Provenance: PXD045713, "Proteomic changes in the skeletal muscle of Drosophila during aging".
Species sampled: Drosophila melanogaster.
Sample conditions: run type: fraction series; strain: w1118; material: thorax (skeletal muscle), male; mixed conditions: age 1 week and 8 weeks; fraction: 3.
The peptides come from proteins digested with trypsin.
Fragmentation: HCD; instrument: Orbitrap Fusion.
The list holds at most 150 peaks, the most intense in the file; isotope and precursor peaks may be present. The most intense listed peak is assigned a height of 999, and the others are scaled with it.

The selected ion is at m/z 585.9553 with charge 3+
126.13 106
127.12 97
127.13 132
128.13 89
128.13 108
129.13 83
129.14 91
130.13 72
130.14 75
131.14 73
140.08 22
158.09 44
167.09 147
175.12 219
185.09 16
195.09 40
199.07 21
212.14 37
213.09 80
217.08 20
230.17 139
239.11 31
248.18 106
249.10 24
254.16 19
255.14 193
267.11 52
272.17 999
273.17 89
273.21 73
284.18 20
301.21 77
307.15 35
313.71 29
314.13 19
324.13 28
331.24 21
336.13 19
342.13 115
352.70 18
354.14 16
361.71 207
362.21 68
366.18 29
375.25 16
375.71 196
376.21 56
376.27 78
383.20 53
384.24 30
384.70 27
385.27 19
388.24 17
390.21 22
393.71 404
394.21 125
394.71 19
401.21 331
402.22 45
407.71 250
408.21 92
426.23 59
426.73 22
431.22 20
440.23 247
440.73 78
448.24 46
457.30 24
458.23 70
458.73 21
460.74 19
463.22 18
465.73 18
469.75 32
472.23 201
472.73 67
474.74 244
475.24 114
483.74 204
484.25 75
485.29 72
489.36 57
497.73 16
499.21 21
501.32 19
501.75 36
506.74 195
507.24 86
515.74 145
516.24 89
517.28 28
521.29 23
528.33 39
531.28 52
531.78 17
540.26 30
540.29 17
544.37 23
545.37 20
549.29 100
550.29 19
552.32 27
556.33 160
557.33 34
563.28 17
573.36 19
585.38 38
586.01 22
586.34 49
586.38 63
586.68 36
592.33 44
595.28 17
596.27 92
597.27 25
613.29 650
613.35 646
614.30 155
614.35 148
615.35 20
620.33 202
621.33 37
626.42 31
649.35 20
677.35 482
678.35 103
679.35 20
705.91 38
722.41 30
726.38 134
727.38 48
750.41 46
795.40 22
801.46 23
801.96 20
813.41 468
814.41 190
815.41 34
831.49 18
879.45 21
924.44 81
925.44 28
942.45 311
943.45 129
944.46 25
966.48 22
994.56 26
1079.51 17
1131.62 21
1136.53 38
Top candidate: (tmt)-AM(ox)TAGHESLPDEPR
Estimated probability: 0.99
Modified residues: a TMT 6/10/11-plex tag on the N-terminus and oxidation on M2
Calculated monoisotopic mass: 1754.8460 Da
Mass error: -1.1 ppm
Share of listed intensity explained: 74%
Backbone bonds with an ion: 12 of 13
Precursor neutral mass: 1754.844 Da
Identified fragments: 175.12 y1 +R, 272.17 y2 +P, 401.21 y3 +E, 613.29 y5 +PD, 307.15 y5^2, 726.38 y6 +L, 813.41 y7 +S, 942.45 y8 +E, 1079.51 y9 +H, 540.26 y9^2, 1136.53 y10 +G, 301.21 b1 +(tmt)-A, 448.24 b2 +M(ox), 549.29 b3 +T, 620.33 b4 +A, 677.35 b5 +G, 407.71 b6^2 +H, 472.23 b7^2 +E, 515.74 b8^2 +S, 158.09 y1-NH3, 254.16 y2-H2O, 255.14 y2-NH3, 383.20 y3-H2O, 499.21 y4-NH3, 595.28 y5-H2O, 596.27 y5-NH3, 795.40 y7-H2O, 924.44 y8-H2O, 384.24 b2-CH4SO, 485.29 b3-CH4SO, 531.28 b3-H2O, 556.33 b4-CH4SO, 613.35 b5-CH4SO, 750.41 b6-CH4SO, 879.45 b7-CH4SO, 463.22 b7-H2O^2, 966.48 b8-CH4SO, 506.74 b8-H2O^2, 563.28 b9-H2O^2, 273.21 a1, 521.29 a3, 592.33 a4, 649.35 a5, 167.09 int. GH-CO, 185.09 int. PD-CO, 195.09 int. GH, 199.07 int. ES-H2O, 213.09 int. PD, 217.08 int. ES, 239.11 int. HE-CO, 249.10 int. HE-H2O, 267.11 int. HE, 324.13 int. GHE, 336.13 int. HES-H2O, 342.13 int. PDE, 354.14 int. HES, 230.17 whole tag, 126.13 reporter, 127.12 reporter, 127.13 reporter, 128.13 reporter, 128.13 reporter, 129.13 reporter, 129.14 reporter, 130.13 reporter, 130.14 reporter, 131.14 reporter, 273.17 y2 iso1, 402.22 y3 iso1, 408.21 b6^2 iso1, 472.73 b7^2 iso1, 507.24 b8-H2O^2 iso1, 516.24 b8^2 iso1, 550.29 b3 iso1, 557.33 b4-CH4SO iso1, 597.27 y5-NH3 iso1, 614.30 y5 iso1, 614.35 b5-CH4SO iso1, 615.35 b5-CH4SO iso2, 621.33 b4 iso1, 678.35 b5 iso1, 679.35 b5 iso2, 727.38 y6 iso1, 814.41 y7 iso1, 815.41 y7 iso2, 925.44 y8-H2O iso1, 943.45 y8 iso1, 944.46 y8 iso2